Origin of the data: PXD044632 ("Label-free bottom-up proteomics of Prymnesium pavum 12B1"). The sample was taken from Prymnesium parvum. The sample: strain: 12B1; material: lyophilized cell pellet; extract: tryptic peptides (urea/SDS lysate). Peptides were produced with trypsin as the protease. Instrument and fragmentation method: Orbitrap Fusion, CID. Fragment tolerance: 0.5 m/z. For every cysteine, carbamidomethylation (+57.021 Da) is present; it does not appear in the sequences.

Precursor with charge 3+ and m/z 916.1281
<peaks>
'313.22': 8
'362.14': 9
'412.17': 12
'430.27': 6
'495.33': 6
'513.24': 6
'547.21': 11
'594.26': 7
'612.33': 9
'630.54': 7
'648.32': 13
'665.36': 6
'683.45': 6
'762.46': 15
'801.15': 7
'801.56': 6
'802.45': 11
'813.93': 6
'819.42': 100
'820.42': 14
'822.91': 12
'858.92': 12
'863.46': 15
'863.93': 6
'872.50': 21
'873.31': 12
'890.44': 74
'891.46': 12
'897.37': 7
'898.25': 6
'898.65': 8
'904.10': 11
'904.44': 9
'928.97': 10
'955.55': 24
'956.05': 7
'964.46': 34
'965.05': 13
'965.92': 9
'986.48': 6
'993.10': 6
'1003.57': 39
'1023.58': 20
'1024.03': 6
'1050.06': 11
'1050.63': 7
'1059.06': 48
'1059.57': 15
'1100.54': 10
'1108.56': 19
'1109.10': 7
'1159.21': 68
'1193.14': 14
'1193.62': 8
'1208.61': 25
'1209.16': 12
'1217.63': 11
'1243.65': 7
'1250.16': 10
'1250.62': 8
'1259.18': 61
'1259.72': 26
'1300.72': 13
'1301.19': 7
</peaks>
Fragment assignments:
ion	m/z
y3	362.14
y5	547.21
y6	648.32
y7	762.46
y8	819.42
y9	890.44
y10	1003.57
y12	1217.63
y17^2	858.92
y20^2	1023.58
y21^2	1059.06
y22^2	1108.56
y23^2	1159.21
y24^2	1208.61
y25^2	1259.18
b4	430.27
b16^2	822.91
b18^2	928.97
b19^2	964.46
b20^2	993.10
b22^2	1100.54
b24^2	1193.14
b25^2	1243.65
b26^2	1300.72
y8-17	802.45
y10-17	986.48
y25-18^2	1250.16
b3-18	313.22
b4-18	412.17
b5-18	513.24
b6-18	612.33
b7-18	683.45
b16-18^2	813.93
b17-18^2	863.46
b19-18^2	955.55
b17^2 or y9-18	872.50
b21^2 or y21-18^2	1050.06
y8+i	820.42
y9+i	891.46
ID: TQTVTVADVDGNSKLDVIAGNTGQTNK
Match probability: 99%
Molecular formula: C113H192N34O45
Explained intensity: 78%
Protein: PSI domain-containing protein (AB1Y20_002843, A0AB34JA34)
Position in protein: 457-483
Protein's organism: Prymnesium parvum